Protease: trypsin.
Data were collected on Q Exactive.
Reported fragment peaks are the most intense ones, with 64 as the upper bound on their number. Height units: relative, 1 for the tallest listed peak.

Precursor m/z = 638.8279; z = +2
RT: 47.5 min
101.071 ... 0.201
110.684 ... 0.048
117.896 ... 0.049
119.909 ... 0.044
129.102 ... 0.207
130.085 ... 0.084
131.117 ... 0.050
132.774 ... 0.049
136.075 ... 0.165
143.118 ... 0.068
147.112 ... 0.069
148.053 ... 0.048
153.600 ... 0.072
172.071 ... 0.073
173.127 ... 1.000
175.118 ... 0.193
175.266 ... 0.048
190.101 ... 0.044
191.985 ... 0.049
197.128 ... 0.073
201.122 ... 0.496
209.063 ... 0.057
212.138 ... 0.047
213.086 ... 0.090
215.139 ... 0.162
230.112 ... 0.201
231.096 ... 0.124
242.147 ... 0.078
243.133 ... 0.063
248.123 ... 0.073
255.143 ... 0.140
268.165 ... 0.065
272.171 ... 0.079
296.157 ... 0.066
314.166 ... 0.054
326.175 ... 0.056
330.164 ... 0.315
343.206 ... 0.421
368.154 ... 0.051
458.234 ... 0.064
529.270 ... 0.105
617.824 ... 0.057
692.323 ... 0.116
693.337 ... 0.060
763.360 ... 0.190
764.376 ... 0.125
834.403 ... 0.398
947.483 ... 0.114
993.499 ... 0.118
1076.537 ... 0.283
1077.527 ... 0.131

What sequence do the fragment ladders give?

The precursor at m/z 638.8279, charge 2+, has a neutral mass of 1275.641 Da.

y series (read from the C-terminus; start 19.018, water plus a proton):
y1 175.118: +156.100 = R
y2 272.171: +97.053 = P
y3 343.206: +71.035 = A
y4 458.234: +115.028 = D
y5 529.270: +71.036 = A
y6 692.323: +163.053 = Y
y7 763.360: +71.037 = A
y8 834.403: +71.043 = A
y9 947.483: +113.080 = L/I
y10 1076.537: +129.054 = E
Subtracting the last y ion from MH+: 200.11 = a mass that would fit L/I + S, or T + V

b series | from N-terminus | start H+ (1.007):
b2 201.122: +200.115 = a mass that would fit L/I + S, or T + V
b3 330.164: +129.042 = E

From these steps alone: (200.115 Da)ELAAYADAPR. L stands for leucine or isoleucine, which have the same mass.

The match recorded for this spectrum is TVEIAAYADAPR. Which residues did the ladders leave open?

200.115 Da is TV, whose residues add up to 200.116.
The whole peptide comes to 1275.646 Da, against 1275.641 measured.

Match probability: 99%
Fragment matches: 175.118 (y1), 272.171 (y2), 343.206 (y3), 458.234 (y4), 529.270 (y5), 692.323 (y6), 763.360 (y7), 834.403 (y8), 947.483 (y9), 1076.537 (y10), 201.122 (b2), 330.164 (b3), 255.143 (y2-NH3), 326.175 (y3-NH3), 173.127 (a2), 215.139 (int EI-CO), 243.133 (int EI), 296.157 (int EIA-H2O), 314.166 (int EIA), 136.075 (immonium Y)